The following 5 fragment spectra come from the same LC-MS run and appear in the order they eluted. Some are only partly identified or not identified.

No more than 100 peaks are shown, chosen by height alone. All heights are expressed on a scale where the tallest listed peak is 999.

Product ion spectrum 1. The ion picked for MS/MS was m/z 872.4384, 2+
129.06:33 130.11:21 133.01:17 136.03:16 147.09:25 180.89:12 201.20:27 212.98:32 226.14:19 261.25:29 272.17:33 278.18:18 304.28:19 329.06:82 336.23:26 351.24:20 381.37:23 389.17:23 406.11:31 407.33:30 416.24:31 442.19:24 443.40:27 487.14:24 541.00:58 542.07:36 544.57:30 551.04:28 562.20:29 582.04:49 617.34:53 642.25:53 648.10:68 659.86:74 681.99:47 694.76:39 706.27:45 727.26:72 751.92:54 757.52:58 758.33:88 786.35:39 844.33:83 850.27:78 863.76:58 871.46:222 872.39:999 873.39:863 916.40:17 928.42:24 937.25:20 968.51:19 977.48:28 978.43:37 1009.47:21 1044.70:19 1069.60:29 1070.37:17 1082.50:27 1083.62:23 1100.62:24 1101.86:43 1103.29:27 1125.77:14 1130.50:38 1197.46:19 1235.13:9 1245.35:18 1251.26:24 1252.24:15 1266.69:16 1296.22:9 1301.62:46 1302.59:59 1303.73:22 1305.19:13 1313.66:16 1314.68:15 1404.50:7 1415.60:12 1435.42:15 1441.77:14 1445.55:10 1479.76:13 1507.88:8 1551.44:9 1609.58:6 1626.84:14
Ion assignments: 844.33: y7, 329.06: b3, 617.34: y5, 1301.62: y12, 129.06: y1-H2O, 261.25: y2, 551.04: y10 2+, 201.20: b2, 147.09: y1, 442.19: b4, 1100.62: y10, 389.17: y3, 1197.46: y11-NH3
Best candidate: AEQISNGAQVQDLQNK as its M+1 isotope 98%

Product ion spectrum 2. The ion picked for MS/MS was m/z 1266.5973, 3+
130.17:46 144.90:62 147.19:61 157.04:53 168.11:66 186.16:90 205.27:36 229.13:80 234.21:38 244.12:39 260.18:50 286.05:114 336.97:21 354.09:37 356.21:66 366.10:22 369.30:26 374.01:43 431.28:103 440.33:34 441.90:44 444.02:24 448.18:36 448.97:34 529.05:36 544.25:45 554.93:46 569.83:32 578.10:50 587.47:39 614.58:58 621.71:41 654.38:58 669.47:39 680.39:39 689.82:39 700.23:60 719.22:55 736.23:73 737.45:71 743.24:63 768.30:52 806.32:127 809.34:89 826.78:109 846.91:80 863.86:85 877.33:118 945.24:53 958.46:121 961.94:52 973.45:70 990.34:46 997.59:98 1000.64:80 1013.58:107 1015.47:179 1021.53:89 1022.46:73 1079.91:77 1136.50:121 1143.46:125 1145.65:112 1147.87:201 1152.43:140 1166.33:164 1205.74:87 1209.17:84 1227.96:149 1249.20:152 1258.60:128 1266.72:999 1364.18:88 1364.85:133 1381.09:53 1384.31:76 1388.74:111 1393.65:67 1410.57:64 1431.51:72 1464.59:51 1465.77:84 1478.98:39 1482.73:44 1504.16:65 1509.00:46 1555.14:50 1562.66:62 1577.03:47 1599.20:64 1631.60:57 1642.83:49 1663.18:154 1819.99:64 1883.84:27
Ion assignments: 1166.33: b22 2+, 806.32: y8, 1136.50: y12, 877.33: y9, 286.05: b3, 997.59: b29 3+, 1021.53: y11, 1000.64: b10, 1022.46: y11 isotope, 1431.51: b27 2+, 973.45: b19 2+, 147.19: y1, 1631.60: b32 2+, 719.22: y7, 157.04: b2, 1464.59: y15, 1555.14: y30 2+, 1482.73: b15-H2O, 234.21: y2, 448.18: y4, 444.02: b9 2+
Best candidate: VGEVESSKAIDDKAAADEEEEETQVDSGASLASTLSK as its M+2 isotope 80%; alternatively VGEVESSKAIDDKAAADEEEEETQ(+0.98)VDSGASLASTLSK as its M+1 isotope 20%
The extra dalton could be deamidation or an isotope peak.

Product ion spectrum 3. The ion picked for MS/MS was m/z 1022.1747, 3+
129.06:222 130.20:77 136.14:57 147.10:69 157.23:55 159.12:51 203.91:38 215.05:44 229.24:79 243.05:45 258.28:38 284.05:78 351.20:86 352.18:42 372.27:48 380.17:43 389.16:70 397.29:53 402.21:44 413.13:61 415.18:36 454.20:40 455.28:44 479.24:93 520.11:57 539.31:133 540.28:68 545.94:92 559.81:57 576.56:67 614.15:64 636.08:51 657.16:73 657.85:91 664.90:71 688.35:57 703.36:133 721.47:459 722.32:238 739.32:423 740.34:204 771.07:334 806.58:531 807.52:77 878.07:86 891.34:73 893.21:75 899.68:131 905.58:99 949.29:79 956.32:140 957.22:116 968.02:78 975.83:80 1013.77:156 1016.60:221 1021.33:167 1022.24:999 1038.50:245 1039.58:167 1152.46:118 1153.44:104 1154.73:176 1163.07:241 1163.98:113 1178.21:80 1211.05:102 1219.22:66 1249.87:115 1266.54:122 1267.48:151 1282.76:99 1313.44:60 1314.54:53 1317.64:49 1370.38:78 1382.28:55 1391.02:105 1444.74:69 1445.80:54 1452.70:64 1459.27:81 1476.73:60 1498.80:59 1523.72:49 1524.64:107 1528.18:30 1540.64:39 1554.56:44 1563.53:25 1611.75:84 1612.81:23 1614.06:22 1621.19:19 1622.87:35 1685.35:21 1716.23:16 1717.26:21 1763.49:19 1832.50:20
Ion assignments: 806.58: b14 2+, 721.47: b12 2+ or y6-H2O, 739.32: y6, 771.07: b13 2+, 1038.50: y9, 1163.07: b20 2+, 129.06: y1-H2O, 740.34: y6 isotope, 1039.58: y9 isotope, 956.32: b16 2+, 899.68: b15 2+, 1266.54: y11, 1152.46: y10, 1391.02: y23 2+, 1153.44: y10 isotope, 479.24: y4, 351.20: y3, 1611.75: b14, 1459.27: b25 2+, 949.29: y16 2+, 284.05: b3, 147.10: y1, 1452.70: y12, 1313.44: b11, 136.14: Y immonium, 1314.54: b11 isotope, 159.12: W immonium, 1523.72: y13, 1540.64: b13, 1622.87: y14, 1612.81: b14 isotope
Best candidate: IGLAEELRHM(+15.99)FQVAWNNPSDPYKGFK as its M+1 isotope 98%

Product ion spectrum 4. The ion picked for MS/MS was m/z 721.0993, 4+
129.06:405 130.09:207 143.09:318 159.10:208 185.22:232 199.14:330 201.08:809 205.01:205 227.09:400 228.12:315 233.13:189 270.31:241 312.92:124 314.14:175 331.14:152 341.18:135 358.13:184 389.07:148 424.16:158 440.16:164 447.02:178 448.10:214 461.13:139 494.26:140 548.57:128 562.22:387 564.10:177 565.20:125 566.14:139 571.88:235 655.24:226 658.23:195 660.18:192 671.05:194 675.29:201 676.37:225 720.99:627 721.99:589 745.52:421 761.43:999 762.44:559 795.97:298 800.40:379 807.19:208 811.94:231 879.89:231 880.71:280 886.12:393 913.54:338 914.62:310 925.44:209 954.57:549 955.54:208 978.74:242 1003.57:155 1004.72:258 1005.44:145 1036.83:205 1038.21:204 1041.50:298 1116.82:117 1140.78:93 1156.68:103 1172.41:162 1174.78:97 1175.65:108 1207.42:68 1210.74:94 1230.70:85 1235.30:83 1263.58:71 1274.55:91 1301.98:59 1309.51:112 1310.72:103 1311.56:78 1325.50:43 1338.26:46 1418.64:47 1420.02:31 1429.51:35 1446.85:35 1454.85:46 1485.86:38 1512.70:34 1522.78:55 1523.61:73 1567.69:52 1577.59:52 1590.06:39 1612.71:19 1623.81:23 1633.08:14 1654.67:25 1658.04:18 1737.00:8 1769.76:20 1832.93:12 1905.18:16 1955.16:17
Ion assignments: 761.43: y13 2+, 886.12: y15 2+, 562.22: y5, 143.09: a2, 1041.50: y9, 270.31: b3, 655.24: y11 2+, 1036.83: y18 2+, 675.29: y6, 658.23: y6-NH3, 1172.41: y10, 461.13: y4, 1309.51: y11
Best candidate: GLVQANPEVAMDC(+31.99)IVHMTQHITSAQR 80%; alternatively GLVQANPEVAM(+31.99)DCIVHMTQHITSAQR 5%
Positional isomers that this scan does not fully resolve.

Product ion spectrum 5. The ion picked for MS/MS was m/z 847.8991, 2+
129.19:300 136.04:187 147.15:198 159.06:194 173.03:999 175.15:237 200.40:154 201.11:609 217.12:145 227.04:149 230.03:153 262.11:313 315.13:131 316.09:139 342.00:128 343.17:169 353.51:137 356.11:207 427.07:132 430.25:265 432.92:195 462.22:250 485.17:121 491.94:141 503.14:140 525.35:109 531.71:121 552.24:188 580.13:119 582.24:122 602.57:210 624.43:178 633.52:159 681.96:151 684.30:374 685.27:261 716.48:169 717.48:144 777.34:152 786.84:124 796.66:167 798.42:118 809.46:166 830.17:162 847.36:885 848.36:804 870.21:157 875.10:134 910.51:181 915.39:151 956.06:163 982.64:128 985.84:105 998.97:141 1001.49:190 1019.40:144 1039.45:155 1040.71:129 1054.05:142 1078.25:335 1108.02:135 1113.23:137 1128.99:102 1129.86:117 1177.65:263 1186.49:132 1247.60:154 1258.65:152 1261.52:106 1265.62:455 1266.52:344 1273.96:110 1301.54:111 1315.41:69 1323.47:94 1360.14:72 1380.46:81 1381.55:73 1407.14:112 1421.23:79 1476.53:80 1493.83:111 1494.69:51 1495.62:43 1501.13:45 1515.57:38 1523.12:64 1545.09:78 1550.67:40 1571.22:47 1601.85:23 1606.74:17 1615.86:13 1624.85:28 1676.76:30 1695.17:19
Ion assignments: 173.03: a2, 201.11: b2, 1265.62: y10, 684.30: y5, 1266.52: y10 isotope, 262.11: y2, 129.19: y1-H2O, 430.25: b4, 462.22: y3-H2O, 147.15: y1, 910.51: y7, 633.52: y10 2+, 1039.45: y8, 1247.60: y10-H2O, 315.13: b3
Best candidate: SLNDPEELLGFW(+31.99)DK 90%
Mass error: +0.1 ppm

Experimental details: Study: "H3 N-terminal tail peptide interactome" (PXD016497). Sampled organism(s): Xenopus laevis. Conditions of this sample: material: egg extract; extract: biotinylated H3.3 N-terminal tail peptide pull-down, streptavidin beads. Protease: trypsin. Fragmentation: HCD; instrument: Orbitrap Fusion. Fragment masses are of low resolution, good to about 0.5 m/z.